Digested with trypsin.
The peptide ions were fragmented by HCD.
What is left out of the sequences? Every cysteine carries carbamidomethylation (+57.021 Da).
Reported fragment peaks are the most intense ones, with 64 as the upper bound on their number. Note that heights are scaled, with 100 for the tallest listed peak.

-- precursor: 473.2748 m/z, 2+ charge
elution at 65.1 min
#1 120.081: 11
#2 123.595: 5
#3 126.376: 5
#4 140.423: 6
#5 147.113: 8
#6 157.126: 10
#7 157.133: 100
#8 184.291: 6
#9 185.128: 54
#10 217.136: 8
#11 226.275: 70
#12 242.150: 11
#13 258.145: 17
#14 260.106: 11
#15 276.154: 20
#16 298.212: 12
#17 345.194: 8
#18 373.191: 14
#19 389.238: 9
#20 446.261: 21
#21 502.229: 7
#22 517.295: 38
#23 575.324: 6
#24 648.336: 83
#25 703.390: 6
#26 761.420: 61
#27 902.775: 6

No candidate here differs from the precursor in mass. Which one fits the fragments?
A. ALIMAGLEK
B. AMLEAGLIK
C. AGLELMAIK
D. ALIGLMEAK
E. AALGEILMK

Answer: A

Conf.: 99%
Labelled peaks: 157.133 = a2 | 648.336 = y6 | 761.420 = y7 | 185.128 = b2 | 517.295 = y5 | 446.261 = y4 | 276.154 = y2 | 258.145 = y2-H2O | 373.191 = int IMAG | 298.212 = b3 | 260.106 = int MAG | 242.150 = int AGL | 389.238 = y3 | 147.113 = y1